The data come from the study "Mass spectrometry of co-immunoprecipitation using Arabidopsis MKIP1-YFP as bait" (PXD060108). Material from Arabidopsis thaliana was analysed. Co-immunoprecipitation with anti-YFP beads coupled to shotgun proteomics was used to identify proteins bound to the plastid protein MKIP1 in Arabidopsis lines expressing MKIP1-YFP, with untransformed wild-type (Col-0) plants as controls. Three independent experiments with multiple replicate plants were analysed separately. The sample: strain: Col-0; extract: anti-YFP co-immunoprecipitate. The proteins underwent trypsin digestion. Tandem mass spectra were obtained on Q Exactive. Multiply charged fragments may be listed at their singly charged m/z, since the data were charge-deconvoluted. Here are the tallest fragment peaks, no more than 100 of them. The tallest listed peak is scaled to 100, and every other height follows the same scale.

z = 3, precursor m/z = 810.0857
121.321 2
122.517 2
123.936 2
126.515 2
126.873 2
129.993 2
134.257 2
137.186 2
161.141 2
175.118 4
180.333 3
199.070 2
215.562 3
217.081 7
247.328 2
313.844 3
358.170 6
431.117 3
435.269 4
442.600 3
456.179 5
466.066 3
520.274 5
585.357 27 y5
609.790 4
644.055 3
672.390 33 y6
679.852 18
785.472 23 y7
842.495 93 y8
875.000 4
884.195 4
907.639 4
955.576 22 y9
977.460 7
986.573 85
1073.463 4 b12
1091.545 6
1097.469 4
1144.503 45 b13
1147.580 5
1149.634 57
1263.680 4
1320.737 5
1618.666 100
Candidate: VGDSESVGGDGLAISELGISPEIVK, probability 90%
Mods: none
Chemical formula: C104H174N26O40
Intensity explained: 39%
Bond coverage: 7 of 24
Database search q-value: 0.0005
Residues whose order the peaks leave open: V1-L12, I14-E16, P21-K25